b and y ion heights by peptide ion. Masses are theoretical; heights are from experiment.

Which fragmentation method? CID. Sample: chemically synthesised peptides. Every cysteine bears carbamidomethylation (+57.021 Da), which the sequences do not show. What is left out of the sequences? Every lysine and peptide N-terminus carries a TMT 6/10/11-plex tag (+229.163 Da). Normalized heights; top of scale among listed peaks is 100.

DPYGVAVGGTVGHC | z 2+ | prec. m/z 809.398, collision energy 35
316.1074 <19> = y2
344.1476 <3> = y7++
345.1971 <65> = b1
373.1289 <31> = y3
442.2499 <2> = b2
472.1973 <13> = y4
478.7346 <2> = y10++
507.2453 <2> = y11++
573.2449 <8> = y5
588.7770 <2> = y12++
605.3132 <16> = b3
630.2664 <11> = y6
637.3033 <1> = y13++
662.3347 <25> = b4
687.2879 <58> = y7
720.3777 <84> = b13++
761.4031 <67> = b5
786.3563 <40> = y8
832.4402 <78> = b6
857.3934 <36> = y9
931.5087 <100> = b7
956.4619 <5> = y10
988.5301 <27> = b8
1013.4833 <15> = y11
1045.5516 <19> = b9
1146.5992 <39> = b10
1176.5466 <2> = y12
1245.6677 <55> = b11
1273.5994 <85> = y13
1302.6891 <88> = b12
1439.7480 <2> = b13